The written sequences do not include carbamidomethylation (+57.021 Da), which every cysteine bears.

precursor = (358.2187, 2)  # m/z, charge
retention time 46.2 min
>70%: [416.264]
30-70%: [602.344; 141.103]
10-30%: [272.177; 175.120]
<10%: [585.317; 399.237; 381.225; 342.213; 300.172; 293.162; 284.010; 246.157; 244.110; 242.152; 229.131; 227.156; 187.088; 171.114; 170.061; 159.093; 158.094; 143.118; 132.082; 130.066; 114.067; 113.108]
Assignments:
m/z 175.12: y_1 +R
m/z 246.16: y_2 +A
m/z 416.26: y_4 +GL
m/z 602.34: y_5 +W
m/z 300.17: b_2 +IW
m/z 158.09: y_1-NH3
m/z 229.13: y_2-NH3
m/z 342.21: y_3-NH3
m/z 399.24: y_4-NH3
m/z 585.32: y_5-NH3
m/z 293.16: y_5-NH3²⁺
m/z 272.18: a_2
m/z 143.12: int(GL-CO)
m/z 171.11: int(GL)
m/z 242.15: int(GLA)
m/z 244.11: int(WG)
m/z 159.09: immonium W
Best candidate: IWGLAR [likely, 70%] / LWGLAR [long shot, 15%] / LWGIAR [long shot, 5%]

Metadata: Biological source: Homo sapiens. Protease for the digest: trypsin. MS2 fragmentation method: HCD.